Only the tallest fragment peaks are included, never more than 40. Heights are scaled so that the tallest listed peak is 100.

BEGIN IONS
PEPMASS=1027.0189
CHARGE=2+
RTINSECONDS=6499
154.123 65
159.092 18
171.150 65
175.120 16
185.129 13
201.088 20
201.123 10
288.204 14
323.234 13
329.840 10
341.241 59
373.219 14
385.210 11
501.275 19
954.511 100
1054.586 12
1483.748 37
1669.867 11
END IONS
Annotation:
* 175.120 = y1
* 373.219 = y3
* 501.275 = y4
* 954.511 = y8
* 185.129 = b2
* 385.210 = b4
* 159.092 = Imm-W
ID: AIAEWWDQVPWAVQPTR - good, 90%
Modified residues: none
Precursor error: +0.7 ppm
Bonds covered: 6 of 16
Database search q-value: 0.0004
Order not shown by the fragments: A1-I2, A3-E4, W5-V9, P10-V13, P15-T16

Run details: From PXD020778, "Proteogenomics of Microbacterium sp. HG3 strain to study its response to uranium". The biological source of the sample is Microbacterium sp. Sample conditions: strain: HG3. Protease for the digest: trypsin. Spectra from Q Exactive HF.